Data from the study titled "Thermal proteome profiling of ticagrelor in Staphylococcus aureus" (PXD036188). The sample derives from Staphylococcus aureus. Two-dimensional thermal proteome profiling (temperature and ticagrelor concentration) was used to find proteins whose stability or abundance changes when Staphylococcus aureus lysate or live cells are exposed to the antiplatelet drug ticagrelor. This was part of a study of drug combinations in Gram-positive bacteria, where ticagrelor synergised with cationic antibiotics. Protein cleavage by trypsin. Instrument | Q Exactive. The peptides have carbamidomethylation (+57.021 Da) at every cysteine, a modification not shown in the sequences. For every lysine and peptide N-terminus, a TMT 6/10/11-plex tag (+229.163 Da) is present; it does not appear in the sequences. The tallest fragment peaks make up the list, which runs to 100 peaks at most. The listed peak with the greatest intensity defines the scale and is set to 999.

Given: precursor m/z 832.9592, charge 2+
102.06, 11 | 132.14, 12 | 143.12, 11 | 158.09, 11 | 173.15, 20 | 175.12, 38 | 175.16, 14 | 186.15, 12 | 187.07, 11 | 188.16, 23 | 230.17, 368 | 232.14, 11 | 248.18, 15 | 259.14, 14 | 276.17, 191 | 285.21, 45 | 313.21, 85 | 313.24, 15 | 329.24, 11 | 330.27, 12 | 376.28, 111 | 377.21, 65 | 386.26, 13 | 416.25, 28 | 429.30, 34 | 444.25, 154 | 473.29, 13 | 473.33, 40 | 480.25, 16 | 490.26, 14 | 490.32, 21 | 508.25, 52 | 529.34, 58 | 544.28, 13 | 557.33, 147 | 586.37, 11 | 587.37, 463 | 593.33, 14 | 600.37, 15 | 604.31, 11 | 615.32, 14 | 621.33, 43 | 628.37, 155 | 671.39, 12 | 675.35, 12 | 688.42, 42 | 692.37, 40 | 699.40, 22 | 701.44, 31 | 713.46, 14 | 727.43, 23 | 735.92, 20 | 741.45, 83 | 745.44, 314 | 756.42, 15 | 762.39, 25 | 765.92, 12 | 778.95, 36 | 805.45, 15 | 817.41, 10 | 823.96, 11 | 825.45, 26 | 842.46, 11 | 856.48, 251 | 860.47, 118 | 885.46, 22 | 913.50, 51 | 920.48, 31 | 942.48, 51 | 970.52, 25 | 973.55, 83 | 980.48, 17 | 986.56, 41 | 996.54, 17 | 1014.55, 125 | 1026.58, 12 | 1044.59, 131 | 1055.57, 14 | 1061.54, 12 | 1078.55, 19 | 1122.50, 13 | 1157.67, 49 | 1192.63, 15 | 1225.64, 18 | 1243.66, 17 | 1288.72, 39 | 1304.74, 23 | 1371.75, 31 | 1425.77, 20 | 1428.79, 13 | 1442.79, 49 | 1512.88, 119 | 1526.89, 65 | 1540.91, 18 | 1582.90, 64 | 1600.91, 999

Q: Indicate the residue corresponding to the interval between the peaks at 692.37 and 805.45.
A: The separation is 113.08, consistent with leucine or isoleucine (L/I) at residue mass 113.08.

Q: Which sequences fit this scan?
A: M[Oxidation]MIALDGTPNK
Probability correct: 99%

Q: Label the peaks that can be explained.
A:
- 230.17: tag ion
- 376.28: y1
- 377.21: b1
- 444.25: b2-64
- 473.29: y2-17
- 480.25: a2
- 490.32: y2
- 508.25: b2
- 557.33: b3-64
- 587.37: y3
- 593.33: a3
- 621.33: b3
- 628.37: b4-64
- 671.39: y4-17
- 688.42: y4
- 692.37: b4
- 727.43: y5-18
- 741.45: b5-64
- 745.44: y5
- 805.45: b5
- 823.96: precursor-18^2+
- 842.46: y6-18
- 856.48: b6-64
- 860.47: y6
- 913.50: b7-64
- 920.48: b6
- 973.55: y7
- 1014.55: b8-64
- 1026.58: y8-18
- 1044.59: y8
- 1078.55: b8
- 1157.67: y9
- 1225.64: b10-64
- 1288.72: y10